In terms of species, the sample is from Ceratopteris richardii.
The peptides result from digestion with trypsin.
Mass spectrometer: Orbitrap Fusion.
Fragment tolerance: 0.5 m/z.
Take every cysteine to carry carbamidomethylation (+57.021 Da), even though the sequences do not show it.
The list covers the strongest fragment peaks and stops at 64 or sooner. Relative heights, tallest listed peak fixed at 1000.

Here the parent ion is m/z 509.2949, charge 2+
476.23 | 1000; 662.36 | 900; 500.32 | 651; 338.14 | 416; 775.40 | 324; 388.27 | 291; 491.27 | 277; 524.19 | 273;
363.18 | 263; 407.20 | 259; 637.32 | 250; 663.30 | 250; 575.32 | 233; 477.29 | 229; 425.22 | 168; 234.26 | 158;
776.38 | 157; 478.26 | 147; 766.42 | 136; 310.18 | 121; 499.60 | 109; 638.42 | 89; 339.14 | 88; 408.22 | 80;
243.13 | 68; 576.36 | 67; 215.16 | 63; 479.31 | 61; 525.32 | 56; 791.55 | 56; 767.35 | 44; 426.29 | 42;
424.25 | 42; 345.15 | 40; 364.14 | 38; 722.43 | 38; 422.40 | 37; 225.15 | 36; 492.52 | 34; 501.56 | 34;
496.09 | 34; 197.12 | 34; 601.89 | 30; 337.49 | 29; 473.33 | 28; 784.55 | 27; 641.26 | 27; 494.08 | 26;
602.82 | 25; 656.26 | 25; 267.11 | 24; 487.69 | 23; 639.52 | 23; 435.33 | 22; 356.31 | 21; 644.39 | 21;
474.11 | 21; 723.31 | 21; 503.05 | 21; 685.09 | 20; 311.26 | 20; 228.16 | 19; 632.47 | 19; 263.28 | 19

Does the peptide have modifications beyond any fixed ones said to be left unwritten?
No.

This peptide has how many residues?
9 residues long.

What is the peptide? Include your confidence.
EIISVLESK
Match confidence: firm

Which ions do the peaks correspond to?
a_2 = 215.16, b_2-H2O = 225.15, y_2 = 234.26, b_2 = 243.13, b_3-H2O = 338.14, y_3-H2O = 345.15, b_3 = 356.31, y_3 = 363.18, y_3 M+1 = 364.14, y_7++ = 388.27, b_4-H2O = 425.22, b_4-H2O M+1 = 426.29, y_4 = 476.23, y_4 M+1 = 477.29, parent-H2O++ = 500.32, y_5 = 575.32, y_5 M+1 = 576.36, b_6-H2O = 637.32, b_6-H2O M+1 = 638.42, y_6-H2O = 644.39, y_6 = 662.36, y_6 M+1 = 663.30, b_7-H2O = 766.42, b_7-H2O M+1 = 767.35, y_7 = 775.40, y_7 M+1 = 776.38, b_7 = 784.55

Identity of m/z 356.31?
Peak at m/z 356.31, assigned b_3: the first 3 residues (EII), charge 1+.

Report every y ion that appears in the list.
y2, y3, y4, y5, y6 and y7.

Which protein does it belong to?
CBM20 domain-containing protein (KP509_33G059200, A0A8T2QRB7), residues 264 to 272.